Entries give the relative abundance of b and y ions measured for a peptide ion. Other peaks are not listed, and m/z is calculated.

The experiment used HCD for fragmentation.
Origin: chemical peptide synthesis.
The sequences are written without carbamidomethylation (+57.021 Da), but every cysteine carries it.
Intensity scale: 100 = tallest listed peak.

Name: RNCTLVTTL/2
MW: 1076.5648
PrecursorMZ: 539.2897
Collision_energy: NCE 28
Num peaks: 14
132.10 16 y1
233.15 52 y2
266.62 4 b4^2
323.16 8 b5^2
334.20 13 y3
372.69 6 b6^2
423.22 12 b7^2
431.18 1 b3
433.27 1 y4
532.23 13 b4
645.31 58 b5
744.38 100 b6
845.43 59 b7
946.48 19 b8

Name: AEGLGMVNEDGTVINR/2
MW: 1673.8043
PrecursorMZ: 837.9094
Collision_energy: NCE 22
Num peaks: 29
175.12 5 y1
201.09 6 b2
258.11 22 b3
289.16 25 y2
371.19 18 b4
402.25 25 y3
428.21 6 b5
501.31 11 y4
559.25 22 b6
602.36 3 y5
652.82 11 y12^2
658.32 37 b7
659.38 19 y6
709.36 14 y13^2
737.87 59 y14^2
772.37 7 b8
774.41 23 y7
802.39 5 y15^2
901.41 6 b9
903.45 24 y8
1016.44 11 b10
1017.50 100 y9
1116.56 62 y10
1174.50 4 b12
1247.60 19 y11
1273.57 10 b13
1304.63 74 y12
1386.66 11 b14
1474.73 3 y14

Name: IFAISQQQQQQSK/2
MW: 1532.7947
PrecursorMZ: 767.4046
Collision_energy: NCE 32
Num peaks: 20
147.11 16 y1
234.14 19 y2
261.16 100 b2
332.20 91 b3
362.20 12 y3
445.28 3 b4
490.26 16 y4
532.31 3 b5
545.27 8 y9^2
601.81 15 y10^2
618.32 18 y5
637.33 6 y11^2
710.86 3 y12^2
746.38 18 y6
874.44 27 y7
1002.50 28 y8
1044.55 6 b9
1089.53 76 y9
1202.61 20 y10
1273.65 23 y11

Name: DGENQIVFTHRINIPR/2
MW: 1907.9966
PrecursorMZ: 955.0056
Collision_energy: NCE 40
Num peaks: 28
173.06 39 b2
175.12 66 y1
272.17 100 y2
302.10 79 b3
385.26 19 y3
416.14 73 b4
499.30 26 y4
503.80 5 y8^2
544.20 74 b5
577.33 12 y9^2
612.38 39 y5
626.87 9 y10^2
657.28 17 b6
683.41 7 y11^2
747.44 7 y12^2
756.35 6 b7
762.88 5 b13^2
768.48 4 y6
804.46 16 y13^2
897.49 42 y15^2
905.54 8 y7
1006.59 6 y8
1153.66 9 y9
1252.73 8 y10
1297.63 4 b11
1365.81 4 y11
1410.71 3 b12
1524.76 6 b13

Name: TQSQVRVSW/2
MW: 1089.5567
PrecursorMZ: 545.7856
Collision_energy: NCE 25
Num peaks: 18
205.10 15 y1
230.11 72 b2
292.13 16 y2
317.15 7 b3
350.69 1 b6^2
391.20 2 y3
400.22 3 b7^2
443.74 6 b8^2
445.20 3 b4
495.26 5 y8^2
544.27 4 b5
547.30 17 y4
646.37 13 y5
700.37 4 b6
774.43 12 y6
799.44 9 b7
861.46 100 y7
886.47 11 b8

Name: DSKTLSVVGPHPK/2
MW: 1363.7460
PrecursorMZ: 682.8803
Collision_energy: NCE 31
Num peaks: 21
147.11 8 y1
203.07 3 b2
244.17 59 y2
331.16 21 b3
381.22 6 y3
432.21 38 b4
478.28 11 y4
535.30 51 y5
545.29 17 b5
561.30 10 b11^2
581.85 31 y11^2
625.37 49 y12^2
632.33 8 b6
634.37 56 y6
731.39 6 b7
733.44 28 y7
820.47 100 y8
830.46 9 b8
933.55 79 y9
1034.60 94 y10
1121.59 30 b11

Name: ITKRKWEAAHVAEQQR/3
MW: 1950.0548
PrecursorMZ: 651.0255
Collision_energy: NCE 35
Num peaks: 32
175.12 12 y1
215.14 2 b2
303.18 2 y2
431.24 12 y3
434.23 21 y7^2
469.74 4 y8^2
471.78 2 b7^2
499.34 2 b4
505.26 2 y9^2
507.30 4 b8^2
542.82 9 b9^2
560.28 15 y4
611.35 55 b10^2
627.43 3 b5
631.32 100 y5
660.88 20 b11^2
662.82 3 y11^2
696.40 4 b12^2
726.87 2 y12^2
730.38 67 y6
760.92 3 b13^2
813.51 2 b6
824.95 2 b14^2
867.44 17 y7
868.97 3 y14^2
888.98 2 b15^2
919.49 6 y15^2
938.48 5 y8
942.55 10 b7
1009.52 5 y9
1013.59 7 b8
1084.63 17 b9

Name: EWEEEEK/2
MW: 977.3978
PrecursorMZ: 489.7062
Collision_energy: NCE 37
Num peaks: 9
147.11 71 y1
276.16 82 y2
316.13 6 b2
405.20 36 y3
445.17 3 b3
534.24 58 y4
574.21 2 b4
663.28 100 y5
849.36 7 y6

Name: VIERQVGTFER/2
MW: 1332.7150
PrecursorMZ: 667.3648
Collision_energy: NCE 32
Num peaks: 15
175.12 100 y1
213.16 23 b2
451.23 8 y3
496.77 45 y8^2
498.30 20 b4
561.29 7 y9^2
609.30 30 y5
617.83 10 y10^2
708.37 30 y6
725.43 19 b6
782.45 12 b7
836.43 42 y7
883.50 23 b8
1030.57 14 b9
1159.61 55 b10

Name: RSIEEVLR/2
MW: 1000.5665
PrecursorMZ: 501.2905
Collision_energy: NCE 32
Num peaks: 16
175.12 100 y1
244.14 4 b2
288.20 5 y2
308.16 4 b5^2
357.22 4 b3
357.69 2 b6^2
387.27 29 y3
414.23 2 b7^2
486.27 30 b4
516.31 25 y4
615.31 74 b5
645.36 13 y5
714.38 73 b6
758.44 22 y6
827.46 59 b7
845.47 69 y7

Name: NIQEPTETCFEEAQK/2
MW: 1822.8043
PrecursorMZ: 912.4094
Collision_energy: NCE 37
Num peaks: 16
147.11 20 y1
228.13 90 b2
275.17 19 y2
346.21 41 y3
356.19 79 b3
475.25 46 y4
485.24 17 b4
604.29 34 y5
670.30 12 y11^2
751.36 38 y6
911.39 35 y7
1012.44 53 y8
1141.48 24 y9
1242.53 23 y10
1339.58 100 y11
1468.63 4 y12

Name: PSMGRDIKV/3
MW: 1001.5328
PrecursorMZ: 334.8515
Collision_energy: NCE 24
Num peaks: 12
118.09 23 y1
185.09 12 b2
246.18 14 y2
322.64 38 b6^2
359.27 15 y3
379.19 10 b7^2
409.73 20 y7^2
443.23 21 b8^2
453.25 100 y8^2
644.28 22 b6
687.41 16 y6
757.37 8 b7

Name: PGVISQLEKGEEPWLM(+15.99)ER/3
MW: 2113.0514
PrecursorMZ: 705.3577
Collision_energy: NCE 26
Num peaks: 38
155.08 58 b2
175.12 7 y1
254.15 100 b3
304.16 4 y2
367.23 42 b4
375.68 2 y5^2
424.21 85 y6^2
451.20 12 y3
454.27 10 b5
488.73 3 y7^2
505.29 5 b10^2
564.28 18 y4
569.81 17 b11^2
582.32 13 b6
634.33 52 b12^2
645.81 18 y10^2
682.86 10 b13^2
695.41 13 b7
710.33 13 y11^2
750.36 14 y5
766.87 17 y12^2
775.90 4 b14^2
824.45 15 b8
830.90 17 y13^2
832.44 2 b15^2
847.41 82 y6
874.42 96 y14^2
930.96 62 y15^2
952.55 4 b9
976.46 13 y7
980.50 21 y16^2
1009.01 45 y17^2
1105.50 4 y8
1138.61 6 b11
1162.52 21 y9
1267.65 17 b12
1290.61 4 y10
1419.66 2 y11

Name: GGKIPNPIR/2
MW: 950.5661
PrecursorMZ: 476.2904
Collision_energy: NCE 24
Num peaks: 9
175.12 2 y1
243.15 18 b3
355.22 1 y6^2
356.23 45 b4
385.26 2 y3
419.27 3 y7^2
499.30 1 y4
596.35 100 y5
709.44 14 y6